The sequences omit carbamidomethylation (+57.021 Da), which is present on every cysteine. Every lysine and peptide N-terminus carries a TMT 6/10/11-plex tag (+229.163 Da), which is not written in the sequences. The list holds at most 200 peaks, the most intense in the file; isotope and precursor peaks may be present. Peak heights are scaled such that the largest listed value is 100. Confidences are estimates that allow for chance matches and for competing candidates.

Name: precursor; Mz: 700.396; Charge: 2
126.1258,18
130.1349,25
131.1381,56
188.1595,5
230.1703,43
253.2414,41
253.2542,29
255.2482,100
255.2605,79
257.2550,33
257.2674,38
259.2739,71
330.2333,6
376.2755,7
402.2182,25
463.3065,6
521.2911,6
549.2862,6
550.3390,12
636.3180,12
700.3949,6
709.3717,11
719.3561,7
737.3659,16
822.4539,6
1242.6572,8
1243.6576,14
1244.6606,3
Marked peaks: 376.28 is y1; 463.31 is y2; 550.34 is y3; 402.22 is b2; 549.29 is b3; 636.32 is b4; 737.37 is b5; 719.36 is b5-H2O; 521.29 is a3; 709.37 is a5; 700.39 is p^2; 230.17 is cleaved tag; 126.13 is reporter ion; 130.13 is reporter ion; 131.14 is reporter ion
Match: GDFSTISSK 0.99
PTMs: only the fixed ones; Elemental formula: C56[13C]8H104N12[15N]2O20; Monoisotopic mass: 1398.7760 Da; Explained intensity: 37%; Backbone bonds with an ion: 7 of 8; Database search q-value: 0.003; Precursor neutral mass: 1398.777 Da

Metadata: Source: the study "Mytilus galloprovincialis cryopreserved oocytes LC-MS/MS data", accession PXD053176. The sample comes from Mytilus galloprovincialis. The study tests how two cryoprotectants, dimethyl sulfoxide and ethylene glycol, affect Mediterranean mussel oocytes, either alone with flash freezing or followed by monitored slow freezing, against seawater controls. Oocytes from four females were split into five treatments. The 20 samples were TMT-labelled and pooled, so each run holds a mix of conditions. Conditions of this sample: material: oocytes; multiplexed conditions: seawater control, DMSO 1.5 M, ethylene glycol 1.5 M, each cryoprotectant with flash freezing or monitored slow freezing; fraction: 5. Proteins were proteolysed with trypsin. The mass spectrometer used for acquisition was LTQ Orbitrap Elite.